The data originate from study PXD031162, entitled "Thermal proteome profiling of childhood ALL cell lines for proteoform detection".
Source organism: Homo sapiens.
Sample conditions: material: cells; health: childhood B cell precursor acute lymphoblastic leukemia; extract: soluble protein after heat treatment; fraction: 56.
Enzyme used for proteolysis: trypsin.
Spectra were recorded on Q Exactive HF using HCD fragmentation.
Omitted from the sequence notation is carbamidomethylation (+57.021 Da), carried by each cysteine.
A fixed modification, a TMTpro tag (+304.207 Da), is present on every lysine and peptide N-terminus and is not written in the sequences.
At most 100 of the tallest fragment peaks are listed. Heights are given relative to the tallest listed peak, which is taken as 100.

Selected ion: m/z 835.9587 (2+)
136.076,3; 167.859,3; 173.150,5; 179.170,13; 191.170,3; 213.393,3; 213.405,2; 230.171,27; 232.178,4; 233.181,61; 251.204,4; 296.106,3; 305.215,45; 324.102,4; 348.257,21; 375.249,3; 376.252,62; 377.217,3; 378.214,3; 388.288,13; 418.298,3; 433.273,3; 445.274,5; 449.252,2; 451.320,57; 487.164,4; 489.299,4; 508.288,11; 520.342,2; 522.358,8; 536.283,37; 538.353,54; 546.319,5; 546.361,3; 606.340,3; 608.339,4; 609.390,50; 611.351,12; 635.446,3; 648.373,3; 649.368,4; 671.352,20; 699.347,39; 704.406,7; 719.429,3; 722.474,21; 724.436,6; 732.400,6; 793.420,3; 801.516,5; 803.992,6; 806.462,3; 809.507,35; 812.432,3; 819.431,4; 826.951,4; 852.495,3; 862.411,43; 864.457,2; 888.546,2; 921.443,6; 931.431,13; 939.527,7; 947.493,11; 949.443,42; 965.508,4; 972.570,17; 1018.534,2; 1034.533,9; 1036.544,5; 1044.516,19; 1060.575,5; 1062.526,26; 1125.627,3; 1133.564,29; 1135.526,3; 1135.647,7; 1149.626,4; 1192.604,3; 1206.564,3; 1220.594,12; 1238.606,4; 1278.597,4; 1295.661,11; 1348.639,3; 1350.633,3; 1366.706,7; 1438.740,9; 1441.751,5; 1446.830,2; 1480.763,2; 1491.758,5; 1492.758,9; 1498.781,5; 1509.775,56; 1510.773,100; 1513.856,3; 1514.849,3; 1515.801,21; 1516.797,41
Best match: ACYYSLASK - firm
Formula: C63[13C]14H121N13[15N]4O21S
Calculated monoisotopic mass: 1669.8995 Da
Mass error: +2.0 ppm
Source protein: Tyrosine-protein kinase ZAP-70 (ZAP70, P43403)
Taxon: Homo sapiens
Neutral mass: 1669.903 Da
Order not shown by the fragments: none
Identified fragments:
immonium Y	136.08
internal CY-CO	296.11
cleaved tag	305.22
internal CY	324.10
a1	348.26
b1	376.25
y1	451.32
internal CYY	487.16
a2	508.29
y2-H2O	520.34
b2	536.28
y2	538.35
y3	609.39
a3	671.35
b3	699.35
y4	722.47
y5	809.51
precursor-H2O^2	826.95
b4	862.41
a5	921.44
b5-H2O	931.43
b5	949.44
y6	972.57
a6	1034.53
b6-H2O	1044.52
b6	1062.53
b7	1133.56
a8	1192.60
b8	1220.59
y8	1295.66